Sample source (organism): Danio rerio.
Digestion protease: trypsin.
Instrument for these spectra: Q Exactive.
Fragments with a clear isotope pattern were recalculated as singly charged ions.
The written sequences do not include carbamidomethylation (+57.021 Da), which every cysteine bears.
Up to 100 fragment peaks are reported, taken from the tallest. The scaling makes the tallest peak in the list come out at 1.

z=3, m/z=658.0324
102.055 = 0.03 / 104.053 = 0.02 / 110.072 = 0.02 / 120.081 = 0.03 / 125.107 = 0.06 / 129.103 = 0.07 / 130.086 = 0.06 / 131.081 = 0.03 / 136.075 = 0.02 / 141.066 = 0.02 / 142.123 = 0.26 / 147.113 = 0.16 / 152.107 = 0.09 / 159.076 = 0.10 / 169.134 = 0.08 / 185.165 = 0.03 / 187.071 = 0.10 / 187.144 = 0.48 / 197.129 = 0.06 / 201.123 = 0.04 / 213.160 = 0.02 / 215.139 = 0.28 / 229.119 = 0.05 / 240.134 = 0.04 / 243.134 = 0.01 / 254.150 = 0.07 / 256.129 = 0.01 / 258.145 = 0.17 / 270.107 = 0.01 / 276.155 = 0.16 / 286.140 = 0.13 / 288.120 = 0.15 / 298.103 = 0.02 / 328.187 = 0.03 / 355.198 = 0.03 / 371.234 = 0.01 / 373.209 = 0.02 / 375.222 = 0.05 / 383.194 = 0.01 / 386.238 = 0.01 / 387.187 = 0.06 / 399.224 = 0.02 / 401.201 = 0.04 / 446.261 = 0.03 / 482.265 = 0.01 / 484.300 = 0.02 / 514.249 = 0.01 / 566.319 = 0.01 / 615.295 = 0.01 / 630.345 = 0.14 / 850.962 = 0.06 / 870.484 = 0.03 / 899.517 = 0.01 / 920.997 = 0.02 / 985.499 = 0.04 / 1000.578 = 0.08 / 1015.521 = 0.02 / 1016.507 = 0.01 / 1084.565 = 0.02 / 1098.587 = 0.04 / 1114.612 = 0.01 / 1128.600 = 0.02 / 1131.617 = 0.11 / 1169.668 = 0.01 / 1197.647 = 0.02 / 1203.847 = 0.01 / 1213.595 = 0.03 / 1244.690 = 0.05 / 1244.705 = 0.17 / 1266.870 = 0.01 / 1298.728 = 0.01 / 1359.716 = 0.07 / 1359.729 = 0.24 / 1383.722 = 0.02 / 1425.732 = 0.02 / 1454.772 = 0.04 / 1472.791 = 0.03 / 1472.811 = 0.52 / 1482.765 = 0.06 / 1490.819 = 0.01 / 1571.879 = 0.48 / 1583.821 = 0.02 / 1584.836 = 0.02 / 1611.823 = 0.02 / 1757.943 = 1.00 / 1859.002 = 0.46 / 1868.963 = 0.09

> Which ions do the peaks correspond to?
147.113 is y1 +K | 276.155 is y2 +E | 375.222 is y3 +V | 446.261 is y4 +A | 630.345 is y6 +PS | 1000.578 is y9 +TRL | 1131.617 is y10 +M | 566.319 is y10(2+) | 1244.705 is y11 +I | 1359.729 is y12 +D | 1472.811 is y13 +L | 1571.879 is y14 +V | 850.962 is y15(2+) +E | 1757.943 is y16 +G | 1859.002 is y17 +T | 215.139 is b2 +LT | 401.201 is b4 +GE | 129.103 is y1-18 | 130.086 is y1-17 | 258.145 is y2-18 | 920.997 is y17-18(2+) | 197.129 is b2-18 | 254.150 is b3-18 | 383.194 is b4-18 | 482.265 is b5-18 | 187.144 is a2 | 373.209 is a4 | 131.081 is int TG-28 | 141.066 is int TG-18 | 159.076 is int TG | 185.165 is int VL-28 | 187.071 is int GE | 201.123 is int EV-28 | 213.160 is int VL | 229.119 is int EV | 256.129 is int PSA | 270.107 is int TGE-18 | 286.140 is int GEV | 288.120 is int TGE | 328.187 is int VLD | 355.198 is int PSAV | 387.187 is int TGEV | 399.224 is int GEVL | 102.055 is E immonium | 104.053 is M immonium

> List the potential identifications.
* LTGEVLDIMTRLPSAVEK - 99%